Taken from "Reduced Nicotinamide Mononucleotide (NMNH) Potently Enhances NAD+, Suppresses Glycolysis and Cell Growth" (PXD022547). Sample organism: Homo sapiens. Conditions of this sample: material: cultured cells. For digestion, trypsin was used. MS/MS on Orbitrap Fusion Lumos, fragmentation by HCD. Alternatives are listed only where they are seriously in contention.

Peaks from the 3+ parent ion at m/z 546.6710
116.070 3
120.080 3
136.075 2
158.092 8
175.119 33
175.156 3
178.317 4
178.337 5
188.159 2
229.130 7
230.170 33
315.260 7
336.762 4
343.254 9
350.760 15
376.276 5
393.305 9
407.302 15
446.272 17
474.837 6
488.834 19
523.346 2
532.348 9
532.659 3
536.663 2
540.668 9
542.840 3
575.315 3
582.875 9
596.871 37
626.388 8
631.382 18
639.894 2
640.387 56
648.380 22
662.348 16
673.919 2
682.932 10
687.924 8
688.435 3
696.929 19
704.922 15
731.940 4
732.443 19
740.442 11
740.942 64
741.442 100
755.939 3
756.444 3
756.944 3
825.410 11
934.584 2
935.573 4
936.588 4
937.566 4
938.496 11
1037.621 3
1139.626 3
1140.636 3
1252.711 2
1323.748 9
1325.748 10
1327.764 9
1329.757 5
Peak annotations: 136.075 immonium Y, 158.092 y1-NH3, 175.119 y1, 229.130 y2-NH3, 230.170 cleaved tag, 315.260 a1, 343.254 b1, 350.760 b2++, 407.302 b3++, 446.272 y4, 488.834 b4++, 523.346 b5-H2O++, 532.348 b5++, 540.668 prec-H2O+++, 575.315 y5, 596.871 b6++, 631.382 b7-H2O++, 640.387 b7++, 648.380 y9++, 662.348 y6, 687.924 b8-H2O++, 696.929 b8++, 732.443 b9++, 825.410 y7, 938.496 y8
Peptide call: (+229.16)-IK(+229.16)LYSESLAR (prob. 99%)
Monoisotopic mass: 1636.9918 Da | Error: -0.4 ppm | Precursor neutral mass: 1636.991 Da | Order taken from the database: none